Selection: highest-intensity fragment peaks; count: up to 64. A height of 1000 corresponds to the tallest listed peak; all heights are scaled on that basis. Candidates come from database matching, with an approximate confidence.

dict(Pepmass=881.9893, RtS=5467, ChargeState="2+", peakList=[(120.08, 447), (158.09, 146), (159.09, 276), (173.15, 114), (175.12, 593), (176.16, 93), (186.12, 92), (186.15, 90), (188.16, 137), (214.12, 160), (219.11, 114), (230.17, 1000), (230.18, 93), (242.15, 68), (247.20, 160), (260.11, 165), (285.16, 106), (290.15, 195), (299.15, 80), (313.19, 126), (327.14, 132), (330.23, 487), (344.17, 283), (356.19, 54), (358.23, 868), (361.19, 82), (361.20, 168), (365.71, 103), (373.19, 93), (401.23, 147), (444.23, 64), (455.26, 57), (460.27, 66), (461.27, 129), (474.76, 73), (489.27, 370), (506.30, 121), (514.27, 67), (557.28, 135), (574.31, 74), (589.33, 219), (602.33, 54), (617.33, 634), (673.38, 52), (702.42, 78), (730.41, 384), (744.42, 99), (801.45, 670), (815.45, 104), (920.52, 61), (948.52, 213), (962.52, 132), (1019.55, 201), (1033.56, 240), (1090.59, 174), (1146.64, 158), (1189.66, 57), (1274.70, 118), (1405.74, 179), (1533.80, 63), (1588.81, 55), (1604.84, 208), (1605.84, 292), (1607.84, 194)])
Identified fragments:
- 120.08: imm(F)
- 158.09: y_1-NH3
- 159.09: imm(W)
- 175.12: y_1
- 186.12: int(VN-CO)
- 214.12: int(VN)
- 219.11: int(AF)
- 230.17: cleaved tag
- 242.15: int(QL)
- 260.11: int(MQ)
- 285.16: int(AVN)
- 290.15: int(AFA)
- 313.19: int(QLA)
- 330.23: a_1
- 344.17: y_2-NH3
- 356.19: int(AAVN)
- 358.23: b_1
- 361.19: int(AFAA)
- 361.20: y_2
- 373.19: int(MQL)
- 444.23: int(MQLA)
- 460.27: y_3
- 461.27: a_2
- 489.27: b_2
- 557.28: y_4-NH3
- 574.31: y_4
- 589.33: a_3
- 617.33: b_3
- 673.38: y_5
- 702.42: a_4
- 730.41: b_4
- 744.42: y_6
- 801.45: b_5
- 815.45: y_7
- 920.52: a_6
- 948.52: b_6
- 962.52: y_8
- 1019.55: b_7
- 1033.56: y_9
- 1090.59: b_8
- 1146.64: y_10
- 1189.66: b_9
- 1274.70: y_11
- 1405.74: y_12
Best match: [+229.1629]-QMQLAFAAVNVWR (confidence 0.99)
Calculated monoisotopic mass: 1761.9551 Da
Bonds covered: 12 of 12
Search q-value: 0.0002
Protein's organism: Mus musculus
Residues the ladder does not order: none

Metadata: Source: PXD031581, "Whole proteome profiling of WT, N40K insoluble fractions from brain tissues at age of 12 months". Sample organism: Mus musculus. The sample: run type: fraction series; material: hippocampus; time: 12 months of age; extract: RIPA-insoluble fraction (8 M urea, 2% SDS); tmt mix: wild type and N40K transgenic; fraction: 36. enzyme=trypsin. Instrument used: Q Exactive HF. Fragmentation used: HCD.